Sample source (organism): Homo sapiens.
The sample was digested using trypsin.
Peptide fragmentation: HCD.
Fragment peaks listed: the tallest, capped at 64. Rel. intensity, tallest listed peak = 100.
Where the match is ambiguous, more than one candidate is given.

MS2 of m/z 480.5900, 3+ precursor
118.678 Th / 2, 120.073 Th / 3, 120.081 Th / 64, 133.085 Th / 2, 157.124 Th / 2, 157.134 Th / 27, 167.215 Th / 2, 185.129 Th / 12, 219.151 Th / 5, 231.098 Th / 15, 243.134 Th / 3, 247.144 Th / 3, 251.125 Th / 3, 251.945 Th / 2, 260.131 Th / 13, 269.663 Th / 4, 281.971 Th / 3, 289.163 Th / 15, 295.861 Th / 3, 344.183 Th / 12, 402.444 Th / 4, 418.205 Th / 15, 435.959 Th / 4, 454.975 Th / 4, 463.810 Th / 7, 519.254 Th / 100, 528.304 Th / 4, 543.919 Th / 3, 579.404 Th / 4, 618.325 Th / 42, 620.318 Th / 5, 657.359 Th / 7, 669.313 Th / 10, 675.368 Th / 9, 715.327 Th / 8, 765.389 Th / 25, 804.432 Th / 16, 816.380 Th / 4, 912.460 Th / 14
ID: ALTELFFVTENR
Reliability: almost certain, 99%
Mods: none; Matched intensity: 84%; Source protein: Zinc finger ZZ-type and EF-hand domain-containing protein 1 (ZZEF1, O43149); Taxon: Homo sapiens; Measured neutral mass: 1438.748 Da; Residues the ladder does not order: A1-L2, T3-L5, N11-R12
Ions assigned: 120.081 Imm-F; 157.134 a_2; 185.129 b_2; 219.151 FV-28 internal; 231.098 TE internal; 243.134 EL internal; 247.144 FV internal; 251.125 y_4-18^2+; 260.131 y_4^2+; 289.163 y_2; 344.183 LTE internal; 418.205 y_3; 519.254 y_4; 528.304 b_5; 618.325 y_5; 657.359 b_6-18; 675.368 b_6; 765.389 y_6; 804.432 b_7-18; 912.460 y_7